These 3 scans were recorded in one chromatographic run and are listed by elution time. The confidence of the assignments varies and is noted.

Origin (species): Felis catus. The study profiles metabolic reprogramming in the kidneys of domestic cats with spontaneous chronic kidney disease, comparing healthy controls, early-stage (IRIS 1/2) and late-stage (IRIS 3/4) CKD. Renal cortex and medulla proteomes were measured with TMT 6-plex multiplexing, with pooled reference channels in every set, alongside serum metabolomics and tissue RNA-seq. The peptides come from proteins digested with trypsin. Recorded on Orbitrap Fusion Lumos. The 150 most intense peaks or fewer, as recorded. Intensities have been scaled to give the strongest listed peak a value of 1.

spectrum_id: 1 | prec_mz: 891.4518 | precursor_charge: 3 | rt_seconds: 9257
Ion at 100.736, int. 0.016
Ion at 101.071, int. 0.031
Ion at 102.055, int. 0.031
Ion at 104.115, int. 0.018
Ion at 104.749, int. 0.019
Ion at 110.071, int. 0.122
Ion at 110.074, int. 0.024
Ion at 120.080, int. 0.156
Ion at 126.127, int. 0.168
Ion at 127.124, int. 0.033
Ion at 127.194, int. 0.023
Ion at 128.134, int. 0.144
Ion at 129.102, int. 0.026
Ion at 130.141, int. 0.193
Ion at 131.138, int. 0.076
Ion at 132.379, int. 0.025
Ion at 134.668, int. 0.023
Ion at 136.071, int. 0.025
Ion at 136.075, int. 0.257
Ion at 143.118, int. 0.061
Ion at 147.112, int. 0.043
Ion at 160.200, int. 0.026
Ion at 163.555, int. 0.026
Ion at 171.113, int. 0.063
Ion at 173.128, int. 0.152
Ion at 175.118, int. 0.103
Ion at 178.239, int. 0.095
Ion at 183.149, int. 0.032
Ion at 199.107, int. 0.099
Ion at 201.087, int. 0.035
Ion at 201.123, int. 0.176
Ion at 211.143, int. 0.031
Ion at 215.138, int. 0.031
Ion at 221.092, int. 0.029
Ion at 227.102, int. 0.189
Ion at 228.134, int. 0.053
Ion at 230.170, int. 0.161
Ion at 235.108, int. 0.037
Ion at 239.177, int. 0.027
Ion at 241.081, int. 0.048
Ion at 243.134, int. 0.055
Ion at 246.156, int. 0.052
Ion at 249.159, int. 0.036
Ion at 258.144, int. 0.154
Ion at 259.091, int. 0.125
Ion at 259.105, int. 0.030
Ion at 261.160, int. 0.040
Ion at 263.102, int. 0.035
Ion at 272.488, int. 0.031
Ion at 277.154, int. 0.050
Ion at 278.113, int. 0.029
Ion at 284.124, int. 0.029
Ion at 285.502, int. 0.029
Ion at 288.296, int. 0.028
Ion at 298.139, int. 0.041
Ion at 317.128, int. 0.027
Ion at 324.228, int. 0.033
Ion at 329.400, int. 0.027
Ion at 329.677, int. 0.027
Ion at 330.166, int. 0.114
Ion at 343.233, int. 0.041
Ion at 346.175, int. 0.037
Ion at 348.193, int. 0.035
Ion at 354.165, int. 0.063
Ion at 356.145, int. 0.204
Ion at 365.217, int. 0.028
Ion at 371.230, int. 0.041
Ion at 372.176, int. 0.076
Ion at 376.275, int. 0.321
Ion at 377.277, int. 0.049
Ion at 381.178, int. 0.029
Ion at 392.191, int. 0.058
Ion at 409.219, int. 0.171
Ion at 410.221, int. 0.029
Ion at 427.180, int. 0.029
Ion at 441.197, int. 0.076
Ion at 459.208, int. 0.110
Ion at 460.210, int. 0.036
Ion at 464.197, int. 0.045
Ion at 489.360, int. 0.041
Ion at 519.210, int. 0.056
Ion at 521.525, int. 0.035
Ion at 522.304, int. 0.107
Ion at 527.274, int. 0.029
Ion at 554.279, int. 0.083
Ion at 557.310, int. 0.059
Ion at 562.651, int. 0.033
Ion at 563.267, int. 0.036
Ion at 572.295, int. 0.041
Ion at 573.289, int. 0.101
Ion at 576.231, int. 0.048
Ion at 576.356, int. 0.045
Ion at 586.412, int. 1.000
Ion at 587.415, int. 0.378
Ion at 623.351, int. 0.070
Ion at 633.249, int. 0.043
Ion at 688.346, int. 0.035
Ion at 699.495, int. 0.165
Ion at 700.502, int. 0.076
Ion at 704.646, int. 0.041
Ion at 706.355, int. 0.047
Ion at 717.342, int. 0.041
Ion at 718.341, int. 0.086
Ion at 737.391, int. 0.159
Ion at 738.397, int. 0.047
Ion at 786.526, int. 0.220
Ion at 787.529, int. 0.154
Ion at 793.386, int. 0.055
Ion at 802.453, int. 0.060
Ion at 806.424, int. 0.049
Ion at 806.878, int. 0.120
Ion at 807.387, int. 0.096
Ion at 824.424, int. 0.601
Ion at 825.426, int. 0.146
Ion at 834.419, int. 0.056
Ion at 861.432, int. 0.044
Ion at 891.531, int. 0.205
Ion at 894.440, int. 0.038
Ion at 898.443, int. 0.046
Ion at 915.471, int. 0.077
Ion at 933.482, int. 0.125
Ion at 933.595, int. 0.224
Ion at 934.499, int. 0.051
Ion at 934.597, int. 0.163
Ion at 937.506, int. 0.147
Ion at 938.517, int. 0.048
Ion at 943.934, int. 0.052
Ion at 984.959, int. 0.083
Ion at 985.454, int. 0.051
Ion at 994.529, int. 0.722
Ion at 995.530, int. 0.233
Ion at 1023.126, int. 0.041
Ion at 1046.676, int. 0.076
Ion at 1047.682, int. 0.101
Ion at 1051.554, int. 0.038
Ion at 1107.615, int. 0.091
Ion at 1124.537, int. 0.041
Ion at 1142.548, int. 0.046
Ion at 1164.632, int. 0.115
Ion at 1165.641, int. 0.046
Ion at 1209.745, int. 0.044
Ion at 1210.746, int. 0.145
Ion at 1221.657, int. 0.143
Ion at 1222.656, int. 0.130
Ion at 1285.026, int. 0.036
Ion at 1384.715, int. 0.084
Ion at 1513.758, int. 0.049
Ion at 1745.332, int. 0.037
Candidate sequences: {"SLGLFGMQVPEEYGGLGLSNTLYAR": "high, 99%"}
Peak identities: 175.118 = y(1); 246.156 = y(2); 409.219 = y(3); 522.304 = y(4); 623.351 = y(5); 737.391 = y(6); 824.424 = y(7); 937.506 = y(8); 994.529 = y(9); 1107.615 = y(10); 1164.632 = y(11); 1221.657 = y(12); 1384.715 = y(13); 1513.758 = y(14); 201.123 = b(2); 258.144 = b(3); 371.230 = b(4); 706.355 = b(7); 834.419 = b(8); 933.482 = b(9); 392.191 = y(3)-NH3; 806.424 = y(7)-H2O; 861.432 = y(16)-H2O++; 557.310 = b(6)-H2O; 688.346 = b(7)-H2O; 915.471 = b(9)-H2O; 1142.548 = b(11)-NH3; 173.128 = a(2); 343.233 = a(4); 143.118 = internal LG-CO; 171.113 = internal LG; 199.107 = internal PE-CO; 215.138 = internal TL; 221.092 = internal YG; 227.102 = internal PE; 228.134 = internal QV; 235.108 = internal YA; 241.081 = internal EE-H2O; 249.159 = internal LY-CO; 259.091 = internal EE; 261.160 = internal LF; 277.154 = internal LY; 278.113 = internal YGG; 317.128 = internal GMQ; 348.193 = internal LYA; 356.145 = internal PEE; 464.197 = internal FGMQ; 519.210 = internal PEEY; 576.231 = internal PEEYG; 633.249 = internal PEEYGG; 101.071 = imm Q; 102.055 = imm E; 120.080 = imm F; 136.075 = imm Y; 126.127 = tag reporter; 127.124 = tag reporter; 128.134 = tag reporter; 130.141 = tag reporter; 131.138 = tag reporter; 410.221 = y(3) 13C; 738.397 = y(6) 13C; 825.426 = y(7) 13C; 938.517 = y(8) 13C; 995.530 = y(9) 13C; 1165.641 = y(11) 13C; 1222.656 = y(12) 13C

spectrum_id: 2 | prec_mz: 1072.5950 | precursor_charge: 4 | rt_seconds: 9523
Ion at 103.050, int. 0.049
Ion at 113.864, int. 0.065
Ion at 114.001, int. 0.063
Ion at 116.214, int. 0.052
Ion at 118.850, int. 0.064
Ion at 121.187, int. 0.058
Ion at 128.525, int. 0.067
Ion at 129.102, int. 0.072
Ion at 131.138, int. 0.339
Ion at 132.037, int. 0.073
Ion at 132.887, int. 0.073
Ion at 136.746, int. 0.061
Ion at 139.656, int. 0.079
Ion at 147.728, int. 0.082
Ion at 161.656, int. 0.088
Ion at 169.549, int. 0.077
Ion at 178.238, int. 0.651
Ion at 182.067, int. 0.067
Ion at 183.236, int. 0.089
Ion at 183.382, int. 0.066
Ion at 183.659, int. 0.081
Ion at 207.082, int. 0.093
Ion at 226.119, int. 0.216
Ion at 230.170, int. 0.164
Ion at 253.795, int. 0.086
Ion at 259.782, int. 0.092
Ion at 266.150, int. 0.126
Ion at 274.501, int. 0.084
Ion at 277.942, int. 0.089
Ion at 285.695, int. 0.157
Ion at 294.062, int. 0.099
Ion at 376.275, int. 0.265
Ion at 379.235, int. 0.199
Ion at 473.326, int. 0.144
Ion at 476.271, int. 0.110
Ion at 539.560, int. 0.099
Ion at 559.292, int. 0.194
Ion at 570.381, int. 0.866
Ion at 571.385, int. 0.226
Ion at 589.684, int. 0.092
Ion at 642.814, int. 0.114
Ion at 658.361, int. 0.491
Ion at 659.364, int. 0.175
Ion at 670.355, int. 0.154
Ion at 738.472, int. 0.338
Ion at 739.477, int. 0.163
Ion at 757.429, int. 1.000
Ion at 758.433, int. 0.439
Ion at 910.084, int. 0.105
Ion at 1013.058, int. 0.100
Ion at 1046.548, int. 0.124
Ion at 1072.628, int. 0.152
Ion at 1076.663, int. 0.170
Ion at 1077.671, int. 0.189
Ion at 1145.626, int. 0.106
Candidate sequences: {"(tmt)-AEEVVPPALYQFSQYVC(cam)EQTGLK(tmt)IPQLPAPPK(tmt) as its M+2 isotope": "fairly high, 90%"}
Peak identities: 376.275 = y(1); 473.326 = y(2); 570.381 = y(3); 285.695 = y(3)++; 738.472 = y(5); 1076.663 = y(8); 559.292 = b(3); 658.361 = b(4); 757.429 = b(5); 226.119 = internal PQ; 266.150 = internal PPA; 379.235 = internal PPAL; 670.355 = internal PPALYQ; 230.170 = whole tag; 131.138 = tag reporter; 571.385 = y(3) 13C; 659.364 = b(4) 13C; 739.477 = y(5) 13C; 758.433 = b(5) 13C; 1077.671 = y(8) 13C

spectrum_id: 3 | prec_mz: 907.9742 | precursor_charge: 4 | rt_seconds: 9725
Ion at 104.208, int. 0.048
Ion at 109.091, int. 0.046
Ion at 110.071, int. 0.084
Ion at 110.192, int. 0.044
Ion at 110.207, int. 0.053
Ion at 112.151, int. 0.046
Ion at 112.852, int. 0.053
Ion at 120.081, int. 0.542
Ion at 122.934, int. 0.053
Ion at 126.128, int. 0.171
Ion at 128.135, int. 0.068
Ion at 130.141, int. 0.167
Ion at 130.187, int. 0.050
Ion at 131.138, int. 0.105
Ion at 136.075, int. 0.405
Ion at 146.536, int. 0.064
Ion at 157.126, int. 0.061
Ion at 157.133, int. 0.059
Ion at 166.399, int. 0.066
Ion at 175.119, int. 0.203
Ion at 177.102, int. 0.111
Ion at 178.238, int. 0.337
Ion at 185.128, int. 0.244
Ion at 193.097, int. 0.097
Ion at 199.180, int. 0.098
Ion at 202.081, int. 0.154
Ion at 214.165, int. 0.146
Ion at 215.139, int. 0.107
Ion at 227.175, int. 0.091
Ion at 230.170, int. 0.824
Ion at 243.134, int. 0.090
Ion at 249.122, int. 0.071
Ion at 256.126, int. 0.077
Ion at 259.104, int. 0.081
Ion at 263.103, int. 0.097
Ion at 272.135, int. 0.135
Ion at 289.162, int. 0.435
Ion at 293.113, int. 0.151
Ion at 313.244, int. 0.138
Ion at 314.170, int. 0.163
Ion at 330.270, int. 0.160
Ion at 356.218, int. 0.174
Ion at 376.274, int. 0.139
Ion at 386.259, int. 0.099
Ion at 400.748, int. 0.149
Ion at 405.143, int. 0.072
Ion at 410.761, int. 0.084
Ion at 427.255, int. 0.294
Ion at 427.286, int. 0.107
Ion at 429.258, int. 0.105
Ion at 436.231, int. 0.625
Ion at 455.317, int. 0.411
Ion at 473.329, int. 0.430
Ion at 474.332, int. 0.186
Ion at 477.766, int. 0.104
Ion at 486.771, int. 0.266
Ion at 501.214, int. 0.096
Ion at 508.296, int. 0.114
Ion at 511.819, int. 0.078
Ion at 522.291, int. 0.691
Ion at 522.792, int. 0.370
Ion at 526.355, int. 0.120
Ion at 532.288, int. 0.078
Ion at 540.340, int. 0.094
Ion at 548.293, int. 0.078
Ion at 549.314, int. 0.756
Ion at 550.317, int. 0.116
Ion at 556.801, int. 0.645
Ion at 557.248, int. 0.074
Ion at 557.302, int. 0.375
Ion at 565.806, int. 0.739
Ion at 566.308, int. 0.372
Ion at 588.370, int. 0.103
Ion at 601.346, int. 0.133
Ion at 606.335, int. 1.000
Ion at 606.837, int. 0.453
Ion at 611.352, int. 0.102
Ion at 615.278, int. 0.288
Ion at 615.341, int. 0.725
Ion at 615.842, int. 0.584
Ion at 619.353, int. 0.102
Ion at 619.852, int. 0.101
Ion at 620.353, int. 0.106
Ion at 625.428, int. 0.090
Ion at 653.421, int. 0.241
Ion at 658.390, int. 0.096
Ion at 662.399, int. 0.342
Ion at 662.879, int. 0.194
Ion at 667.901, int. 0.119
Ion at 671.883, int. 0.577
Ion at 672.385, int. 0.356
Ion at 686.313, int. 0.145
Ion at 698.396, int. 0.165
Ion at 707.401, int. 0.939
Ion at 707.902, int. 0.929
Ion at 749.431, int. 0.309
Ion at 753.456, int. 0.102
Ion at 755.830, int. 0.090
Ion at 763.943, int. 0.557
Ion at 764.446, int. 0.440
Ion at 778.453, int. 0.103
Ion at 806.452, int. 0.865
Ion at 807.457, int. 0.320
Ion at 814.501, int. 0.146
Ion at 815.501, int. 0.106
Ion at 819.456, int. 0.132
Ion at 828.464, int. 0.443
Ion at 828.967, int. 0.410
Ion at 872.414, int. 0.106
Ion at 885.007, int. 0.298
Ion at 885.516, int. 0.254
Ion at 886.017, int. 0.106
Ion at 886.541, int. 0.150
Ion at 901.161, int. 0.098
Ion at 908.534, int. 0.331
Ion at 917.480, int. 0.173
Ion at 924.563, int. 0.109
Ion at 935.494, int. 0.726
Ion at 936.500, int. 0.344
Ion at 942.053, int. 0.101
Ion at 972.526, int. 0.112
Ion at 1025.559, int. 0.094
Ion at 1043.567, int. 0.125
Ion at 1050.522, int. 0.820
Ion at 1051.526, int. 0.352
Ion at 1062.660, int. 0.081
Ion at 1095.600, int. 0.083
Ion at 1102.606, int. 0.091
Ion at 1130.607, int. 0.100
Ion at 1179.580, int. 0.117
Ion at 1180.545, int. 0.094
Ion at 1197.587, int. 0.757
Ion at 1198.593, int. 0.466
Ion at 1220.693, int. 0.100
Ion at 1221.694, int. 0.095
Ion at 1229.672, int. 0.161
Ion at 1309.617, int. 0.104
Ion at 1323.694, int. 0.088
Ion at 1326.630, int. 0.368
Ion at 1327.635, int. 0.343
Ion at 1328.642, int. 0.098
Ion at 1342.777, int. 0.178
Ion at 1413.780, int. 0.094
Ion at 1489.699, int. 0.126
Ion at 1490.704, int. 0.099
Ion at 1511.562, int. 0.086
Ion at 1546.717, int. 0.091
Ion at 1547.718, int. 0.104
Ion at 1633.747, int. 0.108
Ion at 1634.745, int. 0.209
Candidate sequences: {"(tmt)-KPPTFGDASVIALELLNSGYEFDEGSIIFNR": "low, 55%", "K(tmt)PPTFGDASVIALELLNSGYEFDEGSIIFNR": "low, 40%"}
Localization is not certain.
Peak identities (best match): 175.119 = y(1); 289.162 = y(2); 436.231 = y(3); 549.314 = y(4); 662.399 = y(5); 749.431 = y(6); 806.452 = y(7); 935.494 = y(8); 1050.522 = y(9); 1197.587 = y(10); 1326.630 = y(11); 1489.699 = y(12); 1546.717 = y(13); 1633.747 = y(14); 455.317 = b(2); 653.421 = b(4); 400.748 = b(5)++; 429.258 = b(6)++; 486.771 = b(7)++; 1043.567 = b(8); 522.291 = b(8)++; 1130.607 = b(9); 565.806 = b(9)++; 1229.672 = b(10); 615.341 = b(10)++; 671.883 = b(11)++; 707.401 = b(12)++; 763.943 = b(13)++; 828.464 = b(14)++; 885.007 = b(15)++; 272.135 = y(2)-NH3; 532.288 = y(4)-NH3; 917.480 = y(8)-H2O; 1179.580 = y(10)-H2O; 1309.617 = y(11)-NH3; 477.766 = b(7)-H2O++; 1025.559 = b(8)-H2O; 556.801 = b(9)-H2O++; 606.335 = b(10)-H2O++; 662.879 = b(11)-H2O++; 698.396 = b(12)-H2O++; 819.456 = b(14)-H2O++; 330.270 = a(1); 625.428 = a(4); 1102.606 = a(9); 157.133 = internal IA-CO; 185.128 = internal IA; 199.180 = internal LL-CO; 202.081 = internal NS; 215.139 = internal LE-CO; 227.175 = internal LL; 243.134 = internal LE; 249.122 = internal TF; 259.104 = internal NSG; 263.103 = internal FD; 293.113 = internal YE; 314.170 = internal ALE; 356.218 = internal LEL; 427.255 = internal IALE; 615.278 = internal PPTFGD; 120.081 = imm F; 136.075 = imm Y; 230.170 = whole tag; 126.128 = tag reporter; 128.135 = tag reporter; 130.141 = tag reporter; 131.138 = tag reporter; 522.792 = b(8)++ 13C; 550.317 = y(4) 13C; 557.302 = b(9)-H2O++ 13C; 566.308 = b(9)++ 13C; 606.837 = b(10)-H2O++ 13C; 615.842 = b(10)++ 13C; 672.385 = b(11)++ 13C; 707.902 = b(12)++ 13C; 764.446 = b(13)++ 13C; 807.457 = y(7) 13C; 828.967 = b(14)++ 13C; 885.516 = b(15)++ 13C; 886.017 = b(15)++ 13C2; 936.500 = y(8) 13C; 1051.526 = y(9) 13C; 1198.593 = y(10) 13C; 1327.635 = y(11) 13C; 1328.642 = y(11) 13C2; 1490.704 = y(12) 13C; 1547.718 = y(13) 13C; 1634.745 = y(14) 13C